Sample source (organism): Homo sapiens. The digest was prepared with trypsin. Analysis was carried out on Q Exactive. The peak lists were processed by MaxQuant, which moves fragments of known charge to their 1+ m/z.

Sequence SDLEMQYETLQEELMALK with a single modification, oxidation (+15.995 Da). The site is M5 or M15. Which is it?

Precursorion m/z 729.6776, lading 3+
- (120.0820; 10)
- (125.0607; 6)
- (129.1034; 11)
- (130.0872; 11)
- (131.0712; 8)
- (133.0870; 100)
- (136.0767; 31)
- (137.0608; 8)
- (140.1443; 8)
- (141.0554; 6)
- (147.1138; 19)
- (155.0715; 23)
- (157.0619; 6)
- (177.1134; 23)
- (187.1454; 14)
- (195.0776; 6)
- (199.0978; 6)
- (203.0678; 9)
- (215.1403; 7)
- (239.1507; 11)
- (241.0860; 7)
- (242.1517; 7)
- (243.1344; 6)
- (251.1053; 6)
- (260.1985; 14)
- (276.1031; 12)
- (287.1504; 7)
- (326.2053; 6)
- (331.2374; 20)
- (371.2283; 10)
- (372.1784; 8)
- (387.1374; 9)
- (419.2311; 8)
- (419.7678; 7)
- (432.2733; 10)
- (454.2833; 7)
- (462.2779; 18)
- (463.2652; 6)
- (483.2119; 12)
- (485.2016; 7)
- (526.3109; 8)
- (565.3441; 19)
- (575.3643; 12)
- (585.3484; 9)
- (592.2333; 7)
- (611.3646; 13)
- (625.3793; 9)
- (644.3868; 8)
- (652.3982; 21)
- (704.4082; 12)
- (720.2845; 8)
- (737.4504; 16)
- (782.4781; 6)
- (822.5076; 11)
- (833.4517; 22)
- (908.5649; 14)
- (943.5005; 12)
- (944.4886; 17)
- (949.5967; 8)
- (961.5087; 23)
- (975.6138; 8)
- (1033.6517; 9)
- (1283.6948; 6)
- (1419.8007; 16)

SDLEM[Oxidation]QYETLQEELMALK, with M5 as the site. Supporting ion data: y4 at 462.2779, y7 at 833.4517 and y8 at 961.5087. Fit: M5, not M15.

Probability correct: 0.99
Fragment ions: 147.1138 -> y1 +K, 260.1985 -> y2 +L, 331.2374 -> y3 +A, 462.2779 -> y4 +M, 575.3643 -> y5 +L, 704.4082 -> y6 +E, 833.4517 -> y7 +E, 961.5087 -> y8 +Q, 203.0678 -> b2 +SD, 592.2333 -> b5 +LEM[Oxidation], 129.1034 -> y1-H2O, 130.0872 -> y1-NH3, 943.5005 -> y8-H2O, 944.4886 -> y8-NH3, 372.1784 -> int EEL, 136.0767 -> imm. Y